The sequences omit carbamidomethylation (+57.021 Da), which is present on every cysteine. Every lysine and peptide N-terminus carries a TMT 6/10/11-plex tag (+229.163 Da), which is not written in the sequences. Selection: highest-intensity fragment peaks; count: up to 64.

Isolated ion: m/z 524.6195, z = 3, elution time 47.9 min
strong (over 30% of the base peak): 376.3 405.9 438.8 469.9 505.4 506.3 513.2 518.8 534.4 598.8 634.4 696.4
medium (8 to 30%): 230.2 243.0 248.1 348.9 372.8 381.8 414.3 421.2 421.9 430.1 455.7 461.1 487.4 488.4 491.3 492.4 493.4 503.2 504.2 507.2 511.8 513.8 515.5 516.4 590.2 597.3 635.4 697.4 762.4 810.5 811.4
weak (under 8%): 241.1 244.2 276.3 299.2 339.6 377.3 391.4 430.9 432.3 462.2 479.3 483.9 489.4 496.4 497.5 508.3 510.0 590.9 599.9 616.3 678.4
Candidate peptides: {"HETVNQEEK": "99%"}
Modifications: only the fixed ones; Error: +0.6 ppm; Backbone bonds with an ion: 7 of 8; Organism: Homo sapiens; Measured neutral mass: 1570.837 Da
Identified fragments: 376.3 (y1), 505.4 (y2), 634.4 (y3), 762.4 (y4), 381.8 (y4^2), 438.8 (y5^2), 488.4 (y6^2), 496.4 (b2), 597.3 (b3), 299.2 (b3^2), 696.4 (b4), 348.9 (b4^2), 810.5 (b5), 405.9 (b5^2), 469.9 (b6^2), 534.4 (b7^2), 598.8 (b8^2), 487.4 (y2-H2O), 616.3 (y3-H2O), 678.4 (b4-H2O), 518.8 (precursor-H2O^3), 377.3 (y1 13C), 506.3 (y2 13C), 635.4 (y3 13C), 697.4 (b4 13C), 811.4 (b5 13C)

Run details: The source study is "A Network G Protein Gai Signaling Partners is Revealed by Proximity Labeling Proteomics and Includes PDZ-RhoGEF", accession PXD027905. Derived from Homo sapiens. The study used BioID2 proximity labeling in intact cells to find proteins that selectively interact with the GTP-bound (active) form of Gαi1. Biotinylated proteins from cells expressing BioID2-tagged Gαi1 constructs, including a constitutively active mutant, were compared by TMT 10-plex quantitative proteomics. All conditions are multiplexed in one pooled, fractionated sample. The proteins had been digested by trypsin. Instrument and fragmentation method: Orbitrap Fusion, CID. Low-resolution MS/MS; allow 0.5 m/z on fragment masses.